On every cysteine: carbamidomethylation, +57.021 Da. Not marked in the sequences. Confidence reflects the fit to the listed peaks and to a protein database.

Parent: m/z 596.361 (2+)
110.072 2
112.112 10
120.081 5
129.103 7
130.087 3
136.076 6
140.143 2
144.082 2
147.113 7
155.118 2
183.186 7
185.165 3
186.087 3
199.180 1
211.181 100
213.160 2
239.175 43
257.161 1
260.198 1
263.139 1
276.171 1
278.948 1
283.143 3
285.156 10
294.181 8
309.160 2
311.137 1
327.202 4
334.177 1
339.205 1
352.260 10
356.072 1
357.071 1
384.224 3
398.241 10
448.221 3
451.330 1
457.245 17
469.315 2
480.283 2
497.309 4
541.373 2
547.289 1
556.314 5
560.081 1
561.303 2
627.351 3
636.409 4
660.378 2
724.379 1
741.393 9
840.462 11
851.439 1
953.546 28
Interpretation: (+26)-LVLVNAVYFK [strong]
Calculated monoisotopic mass: 1190.7063 Da
Bonds covered: 8 of 9
Fragment ions:
110.072 2 ?
112.112 10 a_1
120.081 5 imm(F)
129.103 7 y_1-H2O
130.087 3 y_1-NH3
136.076 6 imm(Y)
140.143 2 ?
144.082 2 ?
147.113 7 y_1
155.118 2 ?
183.186 7 ?
185.165 3 int VL-CO
186.087 3 int NA
199.180 1 ?
211.181 100 a_2
213.160 2 int VL
239.175 43 b_2
257.161 1 ?
260.198 1 ?
263.139 1 int VY
276.171 1 y_2-H2O
278.948 1 ?
283.143 3 int YF-CO
285.156 10 int VNA
294.181 8 y_2
309.160 2 ?
311.137 1 int YF
327.202 4 int LVN
334.177 1 int AVY
339.205 1 ?
352.260 10 b_3
356.072 1 ?
357.071 1 ?
384.224 3 int VNAV
398.241 10 int LVNA
448.221 3 int NAVY
451.330 1 b_4
457.245 17 y_3
469.315 2 ?
480.283 2 ?
497.309 4 ?
541.373 2 ?
547.289 1 ?
556.314 5 y_4
560.081 1 ?
561.303 2 ?
627.351 3 y_5
636.409 4 b_6
660.378 2 ?
724.379 1 ?
741.393 9 y_6
840.462 11 y_7
851.439 1 ?
953.546 28 y_8

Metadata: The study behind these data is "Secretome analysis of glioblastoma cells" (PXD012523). Taxonomy: Homo sapiens. The proteins were cleaved with trypsin. Fragmentation was carried out by HCD, with Q Exactive as the instrument.